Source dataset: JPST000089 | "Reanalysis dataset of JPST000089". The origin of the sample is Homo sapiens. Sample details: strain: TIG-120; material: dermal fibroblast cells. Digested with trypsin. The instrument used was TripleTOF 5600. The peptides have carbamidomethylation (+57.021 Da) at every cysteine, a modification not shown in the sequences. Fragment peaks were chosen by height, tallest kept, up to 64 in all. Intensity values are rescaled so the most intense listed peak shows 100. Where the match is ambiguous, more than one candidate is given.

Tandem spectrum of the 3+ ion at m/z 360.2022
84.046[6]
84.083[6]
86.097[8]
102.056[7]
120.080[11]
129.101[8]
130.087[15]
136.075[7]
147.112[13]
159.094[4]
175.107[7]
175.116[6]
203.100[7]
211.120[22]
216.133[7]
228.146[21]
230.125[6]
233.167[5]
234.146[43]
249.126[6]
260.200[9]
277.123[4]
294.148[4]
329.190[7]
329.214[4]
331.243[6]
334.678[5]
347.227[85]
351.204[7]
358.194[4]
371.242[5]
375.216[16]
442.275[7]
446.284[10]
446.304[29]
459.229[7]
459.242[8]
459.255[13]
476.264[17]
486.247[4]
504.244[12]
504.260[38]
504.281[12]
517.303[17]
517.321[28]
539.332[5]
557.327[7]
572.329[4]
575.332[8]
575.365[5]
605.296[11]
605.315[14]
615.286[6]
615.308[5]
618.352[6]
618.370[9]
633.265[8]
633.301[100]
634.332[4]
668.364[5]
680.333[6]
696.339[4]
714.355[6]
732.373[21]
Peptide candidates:
1. ARFEEVLSK (99%)
Modified residues: none | Precursor mass error: +2.7 ppm | Backbone bonds with an ion: 8 of 8 | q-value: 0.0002 | Taxon: Homo sapiens | Residues the ladder does not order: none
Peak assignments:
* 84.05 = imm E-18
* 86.10 = imm L/I
* 102.06 = imm E
* 120.08 = imm F
* 129.10 = y1-18
* 130.09 = y1-17
* 147.11 = y1
* 211.12 = b2-17
* 216.13 = y2-18
* 228.15 = b2
* 234.15 = y2
* 329.21 = y3-18
* 347.23 = y3
* 358.19 = b3-17
* 375.22 = b3
* 446.30 = y4
* 476.26 = a4
* 486.25 = b4-18
* 504.26 = b4
* 504.28 = y8^2
* 557.33 = y5-18
* 575.33 = y5
* 615.29 = b5-18
* 633.30 = b5
* 714.36 = b6-18
* 732.37 = b6